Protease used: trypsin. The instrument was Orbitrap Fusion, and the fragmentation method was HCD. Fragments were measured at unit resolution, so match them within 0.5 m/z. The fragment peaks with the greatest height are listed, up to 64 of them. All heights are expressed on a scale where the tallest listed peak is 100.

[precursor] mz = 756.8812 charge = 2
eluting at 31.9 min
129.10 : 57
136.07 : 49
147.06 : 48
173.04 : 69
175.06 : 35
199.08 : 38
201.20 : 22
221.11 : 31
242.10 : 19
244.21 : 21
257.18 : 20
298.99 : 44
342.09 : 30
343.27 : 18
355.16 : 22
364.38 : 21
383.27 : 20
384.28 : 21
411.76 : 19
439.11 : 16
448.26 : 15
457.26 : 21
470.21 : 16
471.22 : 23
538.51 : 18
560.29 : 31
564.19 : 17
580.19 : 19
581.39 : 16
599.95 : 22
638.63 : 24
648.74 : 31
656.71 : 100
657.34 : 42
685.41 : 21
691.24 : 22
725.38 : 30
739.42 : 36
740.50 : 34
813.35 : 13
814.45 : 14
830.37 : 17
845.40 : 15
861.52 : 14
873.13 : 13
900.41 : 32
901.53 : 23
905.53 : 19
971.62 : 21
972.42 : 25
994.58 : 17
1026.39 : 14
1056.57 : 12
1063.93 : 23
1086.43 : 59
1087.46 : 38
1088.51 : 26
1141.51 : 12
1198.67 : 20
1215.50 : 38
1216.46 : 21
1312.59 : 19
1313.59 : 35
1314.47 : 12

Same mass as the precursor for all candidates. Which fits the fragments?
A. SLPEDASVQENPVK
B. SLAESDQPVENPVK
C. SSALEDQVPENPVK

Selected: A, SLPEDASVQENPVK. In terms of matched b and y ions, the counts are 12 for A, 8 for B and 6 for C.

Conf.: 0.99
What each peak is: 147.06 (y1) | 457.26 (y4) | 813.35 (y7) | 900.41 (y8) | 971.62 (y9) | 1086.43 (y10) | 1215.50 (y11) | 1312.59 (y12) | 656.71 (y12(2+)) | 201.20 (b2) | 1056.57 (b10) | 129.10 (y1-H2O) | 439.11 (y4-H2O) | 173.04 (a2) | 901.53 (y8 isotope) | 1087.46 (y10 isotope) | 1216.46 (y11 isotope)